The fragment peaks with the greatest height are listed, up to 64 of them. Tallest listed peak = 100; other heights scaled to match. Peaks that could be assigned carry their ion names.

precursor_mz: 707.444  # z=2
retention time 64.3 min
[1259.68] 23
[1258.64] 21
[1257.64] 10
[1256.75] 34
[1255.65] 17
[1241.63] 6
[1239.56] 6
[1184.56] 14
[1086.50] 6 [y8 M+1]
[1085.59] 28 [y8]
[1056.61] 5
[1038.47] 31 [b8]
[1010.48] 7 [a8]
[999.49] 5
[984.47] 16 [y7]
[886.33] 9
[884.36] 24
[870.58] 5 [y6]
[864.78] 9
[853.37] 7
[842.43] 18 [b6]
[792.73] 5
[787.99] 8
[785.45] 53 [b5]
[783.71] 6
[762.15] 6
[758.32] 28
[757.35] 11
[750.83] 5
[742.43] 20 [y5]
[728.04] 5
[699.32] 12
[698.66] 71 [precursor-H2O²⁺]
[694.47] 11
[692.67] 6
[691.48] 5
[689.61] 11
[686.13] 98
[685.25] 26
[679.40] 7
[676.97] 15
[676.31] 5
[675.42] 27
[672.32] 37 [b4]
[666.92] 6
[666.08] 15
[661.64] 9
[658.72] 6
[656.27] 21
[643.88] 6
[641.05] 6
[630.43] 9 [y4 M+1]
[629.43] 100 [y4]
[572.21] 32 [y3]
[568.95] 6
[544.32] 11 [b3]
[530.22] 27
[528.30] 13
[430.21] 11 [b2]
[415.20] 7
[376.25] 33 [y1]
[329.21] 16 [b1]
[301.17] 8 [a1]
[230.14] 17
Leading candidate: [+229.1629]-VTNQIGPVK[+229.1629]
Match probability: 99%
Lower-ranked matches: none
Theoretical neutral mass: 1412.8757 Da
Cleavages seen: 7 of 8
Protein's organism: Homo sapiens
Precursor neutral mass: 1412.873 Da
Order taken from the database: P7-V8

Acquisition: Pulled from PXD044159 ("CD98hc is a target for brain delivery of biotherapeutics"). The sample under study is from Homo sapiens. The digesting enzyme was trypsin. Mass spectrometer Orbitrap Fusion, fragmentation CID. Fragment masses are of low resolution, good to about 0.5 m/z.